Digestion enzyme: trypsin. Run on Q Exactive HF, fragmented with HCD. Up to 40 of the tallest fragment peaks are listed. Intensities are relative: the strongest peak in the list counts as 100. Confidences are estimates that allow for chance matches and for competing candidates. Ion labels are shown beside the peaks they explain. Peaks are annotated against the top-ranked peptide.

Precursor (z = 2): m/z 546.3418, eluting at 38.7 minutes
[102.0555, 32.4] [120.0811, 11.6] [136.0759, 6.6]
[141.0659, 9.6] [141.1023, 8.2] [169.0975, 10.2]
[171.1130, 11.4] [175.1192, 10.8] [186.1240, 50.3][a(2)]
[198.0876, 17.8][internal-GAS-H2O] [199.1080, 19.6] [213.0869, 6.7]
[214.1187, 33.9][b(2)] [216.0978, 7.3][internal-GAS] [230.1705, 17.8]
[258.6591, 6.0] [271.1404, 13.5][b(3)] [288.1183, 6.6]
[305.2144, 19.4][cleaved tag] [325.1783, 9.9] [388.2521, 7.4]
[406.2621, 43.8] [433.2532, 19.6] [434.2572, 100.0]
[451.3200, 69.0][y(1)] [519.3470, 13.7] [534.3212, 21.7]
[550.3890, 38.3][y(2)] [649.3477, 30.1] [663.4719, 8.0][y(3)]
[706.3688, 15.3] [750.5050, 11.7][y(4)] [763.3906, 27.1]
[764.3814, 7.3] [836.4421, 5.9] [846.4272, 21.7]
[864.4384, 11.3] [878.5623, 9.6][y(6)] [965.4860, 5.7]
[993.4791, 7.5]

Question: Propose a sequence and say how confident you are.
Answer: NVGASLVK[+304.2071]
Confidence in the match: 99%

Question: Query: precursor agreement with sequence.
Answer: Theory gives m/z 546.3408; the error is then +1.8 ppm.